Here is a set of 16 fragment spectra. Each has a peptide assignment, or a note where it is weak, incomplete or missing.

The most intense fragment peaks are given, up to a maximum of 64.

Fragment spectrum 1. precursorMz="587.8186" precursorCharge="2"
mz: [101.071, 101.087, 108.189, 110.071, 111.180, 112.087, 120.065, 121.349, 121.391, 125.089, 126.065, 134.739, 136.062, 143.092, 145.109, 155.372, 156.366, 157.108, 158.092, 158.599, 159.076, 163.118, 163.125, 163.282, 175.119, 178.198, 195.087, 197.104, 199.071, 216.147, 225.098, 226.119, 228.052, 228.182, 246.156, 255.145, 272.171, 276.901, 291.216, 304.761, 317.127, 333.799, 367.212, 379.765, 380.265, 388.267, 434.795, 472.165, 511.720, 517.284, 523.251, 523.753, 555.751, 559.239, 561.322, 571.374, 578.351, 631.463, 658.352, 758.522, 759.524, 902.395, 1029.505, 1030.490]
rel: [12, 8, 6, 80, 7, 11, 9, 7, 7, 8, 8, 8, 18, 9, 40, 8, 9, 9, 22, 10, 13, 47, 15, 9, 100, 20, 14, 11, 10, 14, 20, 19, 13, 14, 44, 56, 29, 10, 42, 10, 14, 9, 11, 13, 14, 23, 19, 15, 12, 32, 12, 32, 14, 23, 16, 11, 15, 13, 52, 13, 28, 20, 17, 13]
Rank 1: unidentified

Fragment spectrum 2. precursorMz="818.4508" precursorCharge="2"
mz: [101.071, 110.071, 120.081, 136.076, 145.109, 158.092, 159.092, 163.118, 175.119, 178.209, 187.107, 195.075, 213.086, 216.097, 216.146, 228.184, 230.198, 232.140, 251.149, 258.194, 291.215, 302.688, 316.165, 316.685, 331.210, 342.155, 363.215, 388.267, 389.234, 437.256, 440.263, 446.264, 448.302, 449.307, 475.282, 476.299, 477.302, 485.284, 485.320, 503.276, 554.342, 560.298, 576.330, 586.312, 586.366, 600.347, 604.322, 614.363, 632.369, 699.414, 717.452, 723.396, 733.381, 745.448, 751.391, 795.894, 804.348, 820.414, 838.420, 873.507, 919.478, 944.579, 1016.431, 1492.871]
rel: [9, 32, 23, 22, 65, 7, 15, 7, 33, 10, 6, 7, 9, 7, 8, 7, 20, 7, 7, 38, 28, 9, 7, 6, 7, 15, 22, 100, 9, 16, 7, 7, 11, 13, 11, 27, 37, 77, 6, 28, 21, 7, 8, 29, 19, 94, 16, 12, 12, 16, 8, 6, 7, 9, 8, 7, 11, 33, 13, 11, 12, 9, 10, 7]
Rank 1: unknown

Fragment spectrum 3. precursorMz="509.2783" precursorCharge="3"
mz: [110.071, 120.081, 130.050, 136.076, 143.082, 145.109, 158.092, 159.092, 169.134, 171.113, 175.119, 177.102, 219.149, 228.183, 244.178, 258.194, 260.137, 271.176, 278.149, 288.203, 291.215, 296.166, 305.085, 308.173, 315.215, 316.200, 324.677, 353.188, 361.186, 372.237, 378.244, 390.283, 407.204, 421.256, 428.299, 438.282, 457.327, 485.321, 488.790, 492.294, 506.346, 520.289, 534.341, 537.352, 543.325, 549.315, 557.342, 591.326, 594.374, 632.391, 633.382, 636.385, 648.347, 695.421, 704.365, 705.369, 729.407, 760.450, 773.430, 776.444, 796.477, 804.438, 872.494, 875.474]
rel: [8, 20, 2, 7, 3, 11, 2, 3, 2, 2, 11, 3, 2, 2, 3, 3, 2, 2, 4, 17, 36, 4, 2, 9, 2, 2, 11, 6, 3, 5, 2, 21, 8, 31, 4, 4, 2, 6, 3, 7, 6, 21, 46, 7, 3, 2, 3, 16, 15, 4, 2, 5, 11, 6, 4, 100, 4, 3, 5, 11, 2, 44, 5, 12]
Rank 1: not identified

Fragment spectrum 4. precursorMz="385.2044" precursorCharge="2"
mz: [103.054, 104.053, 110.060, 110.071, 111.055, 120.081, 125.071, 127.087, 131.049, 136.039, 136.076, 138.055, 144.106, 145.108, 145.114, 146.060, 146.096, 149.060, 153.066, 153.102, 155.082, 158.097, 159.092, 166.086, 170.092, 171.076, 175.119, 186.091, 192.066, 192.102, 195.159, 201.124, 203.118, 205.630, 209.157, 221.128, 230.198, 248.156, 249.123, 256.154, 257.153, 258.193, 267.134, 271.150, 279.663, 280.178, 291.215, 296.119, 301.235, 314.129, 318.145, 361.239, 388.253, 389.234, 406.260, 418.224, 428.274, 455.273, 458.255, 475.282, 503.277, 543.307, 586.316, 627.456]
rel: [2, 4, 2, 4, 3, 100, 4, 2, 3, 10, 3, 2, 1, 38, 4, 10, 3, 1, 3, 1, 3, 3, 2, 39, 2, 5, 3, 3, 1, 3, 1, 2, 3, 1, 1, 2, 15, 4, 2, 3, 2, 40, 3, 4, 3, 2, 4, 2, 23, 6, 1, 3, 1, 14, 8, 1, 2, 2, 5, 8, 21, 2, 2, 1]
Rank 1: none found

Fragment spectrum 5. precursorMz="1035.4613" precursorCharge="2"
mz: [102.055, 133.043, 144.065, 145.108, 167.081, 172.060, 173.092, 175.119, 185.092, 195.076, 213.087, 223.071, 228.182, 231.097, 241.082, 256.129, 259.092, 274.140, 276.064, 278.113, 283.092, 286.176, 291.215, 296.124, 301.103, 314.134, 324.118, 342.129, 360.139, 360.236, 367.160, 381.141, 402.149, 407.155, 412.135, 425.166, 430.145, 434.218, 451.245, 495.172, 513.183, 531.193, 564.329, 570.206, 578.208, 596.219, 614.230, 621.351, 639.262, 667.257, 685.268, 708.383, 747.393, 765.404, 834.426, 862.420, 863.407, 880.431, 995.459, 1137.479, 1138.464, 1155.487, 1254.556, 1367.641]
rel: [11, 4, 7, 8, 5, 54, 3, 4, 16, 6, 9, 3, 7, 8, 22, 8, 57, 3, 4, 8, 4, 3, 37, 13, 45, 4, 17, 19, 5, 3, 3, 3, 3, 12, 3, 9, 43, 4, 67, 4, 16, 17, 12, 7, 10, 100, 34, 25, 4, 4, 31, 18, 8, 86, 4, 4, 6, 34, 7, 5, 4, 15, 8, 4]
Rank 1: unidentified

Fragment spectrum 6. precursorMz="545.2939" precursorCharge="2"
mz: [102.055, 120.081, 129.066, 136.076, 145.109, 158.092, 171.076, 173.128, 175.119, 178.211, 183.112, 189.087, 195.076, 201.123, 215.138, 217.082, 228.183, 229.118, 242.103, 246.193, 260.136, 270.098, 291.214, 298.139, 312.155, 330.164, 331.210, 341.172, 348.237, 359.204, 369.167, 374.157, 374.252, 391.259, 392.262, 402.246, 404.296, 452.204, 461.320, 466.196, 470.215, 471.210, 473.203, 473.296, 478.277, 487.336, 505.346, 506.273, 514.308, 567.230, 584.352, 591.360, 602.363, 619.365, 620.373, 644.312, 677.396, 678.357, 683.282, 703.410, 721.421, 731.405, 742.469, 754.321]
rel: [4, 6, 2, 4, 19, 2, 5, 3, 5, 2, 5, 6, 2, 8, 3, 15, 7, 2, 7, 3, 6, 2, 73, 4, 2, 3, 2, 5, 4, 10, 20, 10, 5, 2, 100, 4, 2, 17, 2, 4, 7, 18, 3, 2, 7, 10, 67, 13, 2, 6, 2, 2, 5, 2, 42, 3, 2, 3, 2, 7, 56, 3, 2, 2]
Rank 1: not identified

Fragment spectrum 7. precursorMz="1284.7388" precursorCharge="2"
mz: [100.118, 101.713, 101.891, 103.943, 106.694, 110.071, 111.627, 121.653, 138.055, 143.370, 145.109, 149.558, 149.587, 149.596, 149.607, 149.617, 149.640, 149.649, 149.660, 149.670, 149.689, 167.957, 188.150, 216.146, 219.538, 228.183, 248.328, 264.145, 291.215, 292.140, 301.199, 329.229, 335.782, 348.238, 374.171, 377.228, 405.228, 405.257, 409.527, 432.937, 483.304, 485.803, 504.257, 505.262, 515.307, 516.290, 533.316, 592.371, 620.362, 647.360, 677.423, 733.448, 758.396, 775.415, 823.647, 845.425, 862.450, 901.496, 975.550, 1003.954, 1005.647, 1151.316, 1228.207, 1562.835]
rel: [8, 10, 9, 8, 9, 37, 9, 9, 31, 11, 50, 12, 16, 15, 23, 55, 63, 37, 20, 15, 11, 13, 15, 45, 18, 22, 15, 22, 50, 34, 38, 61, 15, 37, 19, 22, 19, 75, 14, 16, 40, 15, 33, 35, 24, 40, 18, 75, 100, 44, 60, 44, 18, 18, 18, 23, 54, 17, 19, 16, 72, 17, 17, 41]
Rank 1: unidentified

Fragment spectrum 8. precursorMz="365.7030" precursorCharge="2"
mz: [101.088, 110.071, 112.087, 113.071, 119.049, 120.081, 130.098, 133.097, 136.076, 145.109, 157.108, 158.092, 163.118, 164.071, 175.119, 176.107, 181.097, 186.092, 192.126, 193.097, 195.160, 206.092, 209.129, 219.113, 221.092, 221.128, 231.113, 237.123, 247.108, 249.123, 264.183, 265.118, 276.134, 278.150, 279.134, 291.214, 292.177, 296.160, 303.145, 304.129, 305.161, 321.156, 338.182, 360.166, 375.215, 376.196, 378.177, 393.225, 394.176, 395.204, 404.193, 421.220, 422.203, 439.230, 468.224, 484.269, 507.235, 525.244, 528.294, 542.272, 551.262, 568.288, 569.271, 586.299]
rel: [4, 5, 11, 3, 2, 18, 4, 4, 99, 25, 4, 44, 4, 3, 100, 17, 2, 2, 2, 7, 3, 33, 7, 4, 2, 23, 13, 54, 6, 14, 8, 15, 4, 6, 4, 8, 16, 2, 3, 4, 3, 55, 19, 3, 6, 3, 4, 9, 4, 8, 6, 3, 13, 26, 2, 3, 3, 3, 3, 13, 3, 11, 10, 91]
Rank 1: no reliable match

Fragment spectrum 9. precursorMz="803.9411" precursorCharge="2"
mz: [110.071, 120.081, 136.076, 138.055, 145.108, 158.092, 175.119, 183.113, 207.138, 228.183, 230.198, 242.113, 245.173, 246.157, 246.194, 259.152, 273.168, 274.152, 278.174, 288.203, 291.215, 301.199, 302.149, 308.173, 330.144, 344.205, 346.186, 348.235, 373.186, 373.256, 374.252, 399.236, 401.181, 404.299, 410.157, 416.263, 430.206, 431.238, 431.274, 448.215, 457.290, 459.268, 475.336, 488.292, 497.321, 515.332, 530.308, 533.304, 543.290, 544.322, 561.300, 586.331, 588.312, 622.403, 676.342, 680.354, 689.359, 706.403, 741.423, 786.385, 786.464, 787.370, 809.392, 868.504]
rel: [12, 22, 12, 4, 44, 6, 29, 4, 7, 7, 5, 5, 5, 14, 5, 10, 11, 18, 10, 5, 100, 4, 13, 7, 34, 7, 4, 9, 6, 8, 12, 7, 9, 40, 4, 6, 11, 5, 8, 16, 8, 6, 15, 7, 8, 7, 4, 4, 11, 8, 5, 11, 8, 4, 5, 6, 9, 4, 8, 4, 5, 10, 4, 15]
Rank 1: (+144.10)-QAIELVESGGMGK(+144.10) (80%)
Fragment matches: 291.215 y1+, 145.108 tag ion, 273.168 b1+, 586.331 b4+, 348.235 y2+, 457.290 b3+, 344.205 b2+, 680.354 y6+, 245.173 a1+, 809.392 y7+

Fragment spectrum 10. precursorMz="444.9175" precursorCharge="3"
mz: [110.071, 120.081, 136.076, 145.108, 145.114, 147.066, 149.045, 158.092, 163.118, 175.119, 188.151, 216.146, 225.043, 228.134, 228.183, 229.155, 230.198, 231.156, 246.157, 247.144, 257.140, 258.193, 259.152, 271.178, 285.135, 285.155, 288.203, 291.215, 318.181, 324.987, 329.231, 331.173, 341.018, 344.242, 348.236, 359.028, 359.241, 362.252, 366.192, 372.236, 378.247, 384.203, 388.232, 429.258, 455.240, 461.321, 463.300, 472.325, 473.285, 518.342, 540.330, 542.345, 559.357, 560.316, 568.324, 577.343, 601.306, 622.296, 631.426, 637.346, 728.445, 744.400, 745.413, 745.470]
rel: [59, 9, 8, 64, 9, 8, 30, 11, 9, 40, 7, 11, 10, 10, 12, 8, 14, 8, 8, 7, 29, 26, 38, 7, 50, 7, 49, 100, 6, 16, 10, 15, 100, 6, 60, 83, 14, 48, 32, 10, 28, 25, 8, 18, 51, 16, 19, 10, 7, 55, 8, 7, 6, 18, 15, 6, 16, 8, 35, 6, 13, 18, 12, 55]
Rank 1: none found

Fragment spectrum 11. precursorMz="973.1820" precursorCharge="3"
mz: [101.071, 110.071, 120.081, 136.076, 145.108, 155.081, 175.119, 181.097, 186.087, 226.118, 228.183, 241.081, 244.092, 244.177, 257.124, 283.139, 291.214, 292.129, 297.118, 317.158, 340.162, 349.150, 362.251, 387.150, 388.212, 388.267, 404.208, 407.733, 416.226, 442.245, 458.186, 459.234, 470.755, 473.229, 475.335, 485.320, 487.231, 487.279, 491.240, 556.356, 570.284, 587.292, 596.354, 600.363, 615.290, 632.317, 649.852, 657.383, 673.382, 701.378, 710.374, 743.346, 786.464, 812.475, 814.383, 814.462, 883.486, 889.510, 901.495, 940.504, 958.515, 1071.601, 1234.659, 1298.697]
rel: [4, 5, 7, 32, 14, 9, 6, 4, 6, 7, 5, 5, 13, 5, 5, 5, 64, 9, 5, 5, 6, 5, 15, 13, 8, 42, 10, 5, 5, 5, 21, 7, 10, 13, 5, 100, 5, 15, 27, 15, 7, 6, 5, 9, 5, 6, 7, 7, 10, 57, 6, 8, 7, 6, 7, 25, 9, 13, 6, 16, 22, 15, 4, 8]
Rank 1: (+144.10)-VC(+57.02)SPIISGLYQGAGAPGAGGFGAQAPPK(+144.10) isolated at M+1 (90%)
PTMs: an iTRAQ 4-plex tag on the N-terminus, carbamidomethylation on C2 and an iTRAQ 4-plex tag on K28
Calculated monoisotopic mass: 2915.5207 Da
Fragment matches: 485.320 y3+, 291.214 y1+, 701.378 b5+, 388.267 y2+, 136.076 imm(Y), 491.240 b3+, 814.462 b6+, 958.515 b8+, 940.504 b8-H2O+, 556.356 y4+, 1071.601 b9+, 145.108 tag ion, 473.229 b3-H2O+, 404.208 b2+, 673.382 a5+, 292.129 internal-YQ, 155.081 internal-PG, 883.486 b7-H2O+, 1298.697 y13+, 570.284 b4-H2O+, 786.464 a6+, 226.118 internal-GAP, 120.081 imm(F), 649.852 y13++, 186.087 internal-QG, 812.475 y7+, 901.495 b7+, 340.162 internal-PGAGG, 349.150 internal-YQG, 283.139 internal-GAPG, 257.124 internal-QGA, 244.177 b1+, 487.231 internal-PGAGGF, 1234.659 b10+, 101.071 imm(Q)

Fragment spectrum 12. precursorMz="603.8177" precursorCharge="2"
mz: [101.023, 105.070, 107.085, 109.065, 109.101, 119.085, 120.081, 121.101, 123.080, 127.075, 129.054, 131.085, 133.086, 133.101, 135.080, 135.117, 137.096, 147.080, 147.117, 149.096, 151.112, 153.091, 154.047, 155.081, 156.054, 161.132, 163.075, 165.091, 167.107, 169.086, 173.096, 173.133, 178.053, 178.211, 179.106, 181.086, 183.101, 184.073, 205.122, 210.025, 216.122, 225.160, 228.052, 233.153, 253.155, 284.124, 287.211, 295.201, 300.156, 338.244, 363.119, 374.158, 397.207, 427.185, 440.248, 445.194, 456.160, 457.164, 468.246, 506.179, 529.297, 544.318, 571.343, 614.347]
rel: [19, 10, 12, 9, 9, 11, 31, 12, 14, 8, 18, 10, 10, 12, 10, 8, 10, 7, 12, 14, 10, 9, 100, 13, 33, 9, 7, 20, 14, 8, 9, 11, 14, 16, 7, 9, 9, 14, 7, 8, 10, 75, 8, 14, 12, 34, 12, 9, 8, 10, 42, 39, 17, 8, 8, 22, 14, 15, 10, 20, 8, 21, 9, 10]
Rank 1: unidentified

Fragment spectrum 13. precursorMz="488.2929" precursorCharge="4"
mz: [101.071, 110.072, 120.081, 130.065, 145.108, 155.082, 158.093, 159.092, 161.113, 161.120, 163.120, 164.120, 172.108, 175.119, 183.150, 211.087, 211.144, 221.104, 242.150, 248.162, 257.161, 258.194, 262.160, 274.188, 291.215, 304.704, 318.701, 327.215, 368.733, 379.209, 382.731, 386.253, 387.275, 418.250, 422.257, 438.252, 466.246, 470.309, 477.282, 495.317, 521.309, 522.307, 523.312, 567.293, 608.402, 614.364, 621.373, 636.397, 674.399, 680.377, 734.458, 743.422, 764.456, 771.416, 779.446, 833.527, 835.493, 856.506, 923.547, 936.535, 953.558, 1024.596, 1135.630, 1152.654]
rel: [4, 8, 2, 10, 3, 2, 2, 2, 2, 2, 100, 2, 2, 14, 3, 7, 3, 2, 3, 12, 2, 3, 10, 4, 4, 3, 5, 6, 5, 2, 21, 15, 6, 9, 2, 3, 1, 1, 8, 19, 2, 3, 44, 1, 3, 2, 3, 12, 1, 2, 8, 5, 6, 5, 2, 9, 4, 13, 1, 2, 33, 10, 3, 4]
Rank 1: not identified

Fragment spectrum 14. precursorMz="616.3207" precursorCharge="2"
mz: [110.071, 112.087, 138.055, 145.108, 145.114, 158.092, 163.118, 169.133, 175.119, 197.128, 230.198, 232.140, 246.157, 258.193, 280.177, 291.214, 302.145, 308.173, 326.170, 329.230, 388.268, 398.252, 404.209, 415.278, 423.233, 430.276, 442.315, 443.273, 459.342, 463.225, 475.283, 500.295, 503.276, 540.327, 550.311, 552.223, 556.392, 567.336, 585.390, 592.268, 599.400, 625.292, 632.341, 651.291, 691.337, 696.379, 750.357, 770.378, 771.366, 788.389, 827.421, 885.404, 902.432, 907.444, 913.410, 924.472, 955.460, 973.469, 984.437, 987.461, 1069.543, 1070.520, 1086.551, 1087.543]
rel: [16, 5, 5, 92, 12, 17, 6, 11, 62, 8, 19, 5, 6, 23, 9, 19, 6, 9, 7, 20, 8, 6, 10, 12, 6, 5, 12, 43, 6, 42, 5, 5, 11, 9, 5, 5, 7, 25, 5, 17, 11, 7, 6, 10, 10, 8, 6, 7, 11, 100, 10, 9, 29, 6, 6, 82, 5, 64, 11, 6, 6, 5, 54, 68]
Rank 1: (+144.10)-YPMEHGVVR (95%)
PTMs: an iTRAQ 4-plex tag on the N-terminus
Calculated monoisotopic mass: 1230.6301 Da
Protein's organism: Mus musculus
Fragment matches: 145.108 tag ion, 924.472 y8+, 175.119 y1+, 567.336 y5+, 158.092 y1-NH3+, 110.071 imm(H), 651.291 internal-PMEHGV, 827.421 y7+, 308.173 b1+, 280.177 a1+, 696.379 y6+, 907.444 y8-NH3+, 552.223 internal-PMEHG, 430.276 y4+, 112.087 imm(R-NH3), 550.311 y5-NH3+

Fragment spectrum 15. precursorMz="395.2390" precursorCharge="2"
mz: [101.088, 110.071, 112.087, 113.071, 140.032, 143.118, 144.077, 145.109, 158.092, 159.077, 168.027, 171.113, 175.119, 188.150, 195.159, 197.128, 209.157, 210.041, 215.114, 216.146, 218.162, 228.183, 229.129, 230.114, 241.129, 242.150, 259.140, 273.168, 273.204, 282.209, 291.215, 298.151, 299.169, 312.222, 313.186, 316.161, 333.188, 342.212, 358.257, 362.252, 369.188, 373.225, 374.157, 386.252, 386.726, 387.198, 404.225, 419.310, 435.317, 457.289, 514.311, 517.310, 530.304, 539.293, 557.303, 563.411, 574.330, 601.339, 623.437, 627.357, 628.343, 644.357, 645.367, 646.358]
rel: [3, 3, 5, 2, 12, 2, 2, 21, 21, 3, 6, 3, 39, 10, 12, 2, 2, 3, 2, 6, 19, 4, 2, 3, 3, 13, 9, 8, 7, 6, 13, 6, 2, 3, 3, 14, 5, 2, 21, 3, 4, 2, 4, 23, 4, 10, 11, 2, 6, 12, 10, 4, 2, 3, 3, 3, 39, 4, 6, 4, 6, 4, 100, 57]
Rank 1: (+144.10)-AGLAGTR (95%)
PTMs: an iTRAQ 4-plex tag on the N-terminus
Calculated monoisotopic mass: 788.4626 Da
Protein's organism: Mus musculus
Fragment matches: 175.119 y1+, 574.330 y6+, 386.252 b3+, 145.109 tag ion, 358.257 a3+, 158.092 y1-NH3+, 316.161 y3-NH3+, 242.150 internal-GLA, 457.289 b4+, 404.225 y4+, 514.311 b5+, 188.150 a1+, 387.198 y4-NH3+, 259.140 y2-NH3+, 273.168 b2+, 216.146 b1+, 333.188 y3+, 112.087 imm(R-NH3), 517.310 y5+, 386.726 precursor-NH3++, 557.303 y6-NH3+, 230.114 internal-AGT, 299.169 internal-GLAG

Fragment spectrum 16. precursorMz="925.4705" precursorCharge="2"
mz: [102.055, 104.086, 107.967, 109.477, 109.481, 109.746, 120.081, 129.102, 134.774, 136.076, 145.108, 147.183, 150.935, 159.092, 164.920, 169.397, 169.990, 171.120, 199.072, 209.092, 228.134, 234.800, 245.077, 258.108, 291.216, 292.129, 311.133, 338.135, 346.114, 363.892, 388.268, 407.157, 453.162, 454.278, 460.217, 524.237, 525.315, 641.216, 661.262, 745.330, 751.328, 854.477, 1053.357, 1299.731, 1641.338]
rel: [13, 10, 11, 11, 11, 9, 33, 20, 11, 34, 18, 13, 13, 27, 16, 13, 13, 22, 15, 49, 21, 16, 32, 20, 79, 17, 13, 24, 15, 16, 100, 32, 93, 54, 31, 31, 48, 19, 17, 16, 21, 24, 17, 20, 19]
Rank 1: none found

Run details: The sample material stems from Mus musculus. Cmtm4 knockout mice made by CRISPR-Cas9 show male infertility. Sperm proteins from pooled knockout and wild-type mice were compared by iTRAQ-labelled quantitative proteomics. Experimental condition: material: sperm; itraq mix: Cmtm4 knockout and wild type. Proteolysis: trypsin. Acquisition was done on Q Exactive.